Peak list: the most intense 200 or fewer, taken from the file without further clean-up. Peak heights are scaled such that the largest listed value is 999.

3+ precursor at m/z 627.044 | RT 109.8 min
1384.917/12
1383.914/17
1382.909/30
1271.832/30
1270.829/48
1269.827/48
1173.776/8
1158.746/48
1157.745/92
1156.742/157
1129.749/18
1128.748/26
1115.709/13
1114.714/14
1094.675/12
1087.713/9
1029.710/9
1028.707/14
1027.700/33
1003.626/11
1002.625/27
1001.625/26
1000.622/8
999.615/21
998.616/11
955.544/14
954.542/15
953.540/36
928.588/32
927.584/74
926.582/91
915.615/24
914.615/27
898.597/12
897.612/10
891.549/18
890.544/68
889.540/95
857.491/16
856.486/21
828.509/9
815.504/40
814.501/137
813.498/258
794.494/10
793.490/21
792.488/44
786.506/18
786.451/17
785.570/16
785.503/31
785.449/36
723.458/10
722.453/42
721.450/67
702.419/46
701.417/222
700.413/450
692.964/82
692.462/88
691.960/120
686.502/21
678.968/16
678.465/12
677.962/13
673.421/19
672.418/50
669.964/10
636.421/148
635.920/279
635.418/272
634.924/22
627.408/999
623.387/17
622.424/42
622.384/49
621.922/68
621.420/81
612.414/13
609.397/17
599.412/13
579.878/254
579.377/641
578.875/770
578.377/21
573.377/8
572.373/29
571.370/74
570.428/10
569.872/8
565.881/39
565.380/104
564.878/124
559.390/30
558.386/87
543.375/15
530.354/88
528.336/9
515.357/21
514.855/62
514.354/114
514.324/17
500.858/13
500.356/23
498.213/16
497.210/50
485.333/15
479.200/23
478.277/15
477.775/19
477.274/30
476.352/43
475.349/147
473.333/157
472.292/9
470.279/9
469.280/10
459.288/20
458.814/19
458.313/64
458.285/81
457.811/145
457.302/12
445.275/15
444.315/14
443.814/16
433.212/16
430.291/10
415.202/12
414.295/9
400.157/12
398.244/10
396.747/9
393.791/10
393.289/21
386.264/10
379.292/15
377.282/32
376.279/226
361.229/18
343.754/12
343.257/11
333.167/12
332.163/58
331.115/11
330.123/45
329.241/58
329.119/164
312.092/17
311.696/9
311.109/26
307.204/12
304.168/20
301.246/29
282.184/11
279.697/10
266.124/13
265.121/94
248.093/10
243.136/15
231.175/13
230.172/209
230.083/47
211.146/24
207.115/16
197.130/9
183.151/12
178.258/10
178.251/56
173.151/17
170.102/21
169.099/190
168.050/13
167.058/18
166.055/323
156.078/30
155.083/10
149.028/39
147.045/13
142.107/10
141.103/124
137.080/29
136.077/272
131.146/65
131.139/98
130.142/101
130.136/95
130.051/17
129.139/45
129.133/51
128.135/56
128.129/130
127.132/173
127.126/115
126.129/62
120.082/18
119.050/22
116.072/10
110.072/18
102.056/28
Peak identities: 102.056 = Imm-E, 126.129 = tag reporter, 127.126 = tag reporter, 127.132 = tag reporter, 128.129 = tag reporter, 128.135 = tag reporter, 129.133 = tag reporter, 129.139 = tag reporter, 130.136 = tag reporter, 130.142 = tag reporter, 131.139 = tag reporter, 131.146 = tag reporter, 136.077 = Imm-Y, 137.080 = Imm-Y M+1, 166.055 = y(1), 167.058 = y(1) M+1, 230.172 = cleaved tag, 231.175 = cleaved tag M+1, 265.121 = y(2)-CH4SO, 266.124 = y(2)-CH4SO M+1, 282.184 = internal-LPA, 301.246 = a(1), 311.109 = y(2)-H2O, 329.119 = y(2), 329.241 = b(1), 330.123 = y(2) M+1, 332.163 = internal-PAY, 333.167 = internal-PAY M+1, 343.754 = b(2)++, 393.289 = b(3)++, 393.791 = b(3)++ M+1, 400.157 = y(3), 433.212 = y(4)-CH4SO, 457.811 = b(4)++, 458.313 = b(4)++ M+1, 458.814 = b(4)++ M+2, 479.200 = y(4)-H2O, 497.210 = y(4), 498.213 = y(4) M+1, 514.354 = b(5)++, 514.855 = b(5)++ M+1, 515.357 = b(5)++ M+2, 569.872 = b(6)-H2O++, 578.875 = b(6)++, 579.377 = b(6)++ M+1, 579.878 = b(6)++ M+2, 635.418 = b(7)++, 635.920 = b(7)++ M+1, 636.421 = b(7)++ M+2, 686.502 = b(2), 691.960 = b(8)++, 692.462 = b(8)++ M+1, 692.964 = b(8)++ M+2, 785.570 = b(3), 914.615 = b(4), 915.615 = b(4) M+1, 1027.700 = b(5), 1028.707 = b(5) M+1, 1029.710 = b(5) M+2, 1128.748 = a(6), 1129.749 = a(6) M+1, 1156.742 = b(6), 1157.745 = b(6) M+1, 1158.746 = b(6) M+2, 1269.827 = b(7), 1270.829 = b(7) M+1, 1271.832 = b(7) M+2, 1382.909 = b(8), 1383.914 = b(8) M+1, 1384.917 = b(8) M+2
Suggested sequence: [TMT6plex]-VK[TMT6plex]VELEILPAYM[Oxidation] - confident
Mods: a TMT 6/10/11-plex tag on the N-terminus, a TMT 6/10/11-plex tag on K2 and oxidation on M12 | Calculated monoisotopic mass: 1878.0942 Da | Matched intensity: 51% | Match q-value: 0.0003 | Species: Desulfitobacterium hafniense | Order taken from the database: none

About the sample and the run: Species: Desulfitobacterium hafniense DCB-2. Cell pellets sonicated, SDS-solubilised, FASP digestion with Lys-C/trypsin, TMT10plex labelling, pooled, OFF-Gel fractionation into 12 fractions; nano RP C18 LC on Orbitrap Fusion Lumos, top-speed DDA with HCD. Conditions of this sample: strain: DCB-2; material: cells; extract: OFF-Gel peptide fraction; fraction: 02. Digestion was done with trypsin. Fragment spectra were generated by HCD and measured on Orbitrap Fusion Lumos.